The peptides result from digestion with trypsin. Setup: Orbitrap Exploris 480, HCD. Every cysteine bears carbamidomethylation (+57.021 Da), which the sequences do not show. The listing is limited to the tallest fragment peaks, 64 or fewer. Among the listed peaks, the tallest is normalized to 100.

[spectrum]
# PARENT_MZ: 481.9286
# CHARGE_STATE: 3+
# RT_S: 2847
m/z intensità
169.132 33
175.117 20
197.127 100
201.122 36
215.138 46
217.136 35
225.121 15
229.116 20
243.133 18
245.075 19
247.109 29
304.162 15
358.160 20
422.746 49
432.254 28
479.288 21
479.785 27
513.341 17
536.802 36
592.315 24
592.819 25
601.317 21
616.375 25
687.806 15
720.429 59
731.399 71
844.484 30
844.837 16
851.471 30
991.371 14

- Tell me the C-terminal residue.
  R, that is, arginine.

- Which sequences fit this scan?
  ELEDLLDALKER
Estimated confidence: high, 99%
Could also be: none

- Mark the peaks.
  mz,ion
175.117,y(1)
201.122,int(DL-CO)
215.138,a(2)
225.121,b(2)-H2O
229.116,int(DL)
243.133,b(2)
245.075,int(ED)
304.162,y(2)
358.160,int(LED)
422.746,y(7)++
432.254,y(3)
479.288,y(8)++
536.802,y(9)++
592.315,y(10)-H2O++
592.819,y(10)-H2O++ M+1
601.317,y(10)++
616.375,y(5)
731.399,y(6)
844.484,y(7)